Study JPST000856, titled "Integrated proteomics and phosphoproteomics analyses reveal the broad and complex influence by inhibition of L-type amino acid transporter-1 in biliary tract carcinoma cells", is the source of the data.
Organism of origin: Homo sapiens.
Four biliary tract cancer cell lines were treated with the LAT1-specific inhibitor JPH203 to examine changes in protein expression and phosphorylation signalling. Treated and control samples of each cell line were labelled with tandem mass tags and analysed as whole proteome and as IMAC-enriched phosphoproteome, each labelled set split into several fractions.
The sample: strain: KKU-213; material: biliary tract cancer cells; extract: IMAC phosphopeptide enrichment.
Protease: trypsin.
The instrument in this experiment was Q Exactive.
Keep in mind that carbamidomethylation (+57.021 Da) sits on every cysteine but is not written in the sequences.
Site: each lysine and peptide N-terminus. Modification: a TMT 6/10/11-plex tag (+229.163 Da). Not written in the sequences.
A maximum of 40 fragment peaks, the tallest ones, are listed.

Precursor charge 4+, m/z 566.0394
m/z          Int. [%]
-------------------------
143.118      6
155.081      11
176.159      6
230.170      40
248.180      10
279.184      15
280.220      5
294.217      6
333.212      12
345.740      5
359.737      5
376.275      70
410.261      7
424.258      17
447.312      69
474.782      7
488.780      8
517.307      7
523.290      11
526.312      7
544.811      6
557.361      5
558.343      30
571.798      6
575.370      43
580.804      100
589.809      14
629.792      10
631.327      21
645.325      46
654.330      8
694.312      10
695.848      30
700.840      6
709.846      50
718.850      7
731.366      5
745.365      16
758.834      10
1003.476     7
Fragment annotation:
mz,ion
230.170,intact tag
294.217,b1^2
359.737,b2^2
376.275,y1
424.258,b3^2
447.312,y2
488.780,b4^2
523.290,b5-H3PO4^2
557.361,y3-H2O
558.343,y3-NH3
575.370,y3
580.804,b6-H3PO4^2
629.792,b6^2
645.325,b7-H3PO4^2
694.312,b7^2
709.846,b8-H3PO4^2
745.365,b9-H3PO4^2
758.834,b8^2
Interpretation: KMEES[Phospho]DEEAVQAK
Confidence: 99%
Error: +0.8 ppm
Explained intensity: 72%
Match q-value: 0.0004
Protein's organism: Homo sapiens
Neutral mass: 2260.128 Da
Order not shown by the fragments: S5-D6, A9-V10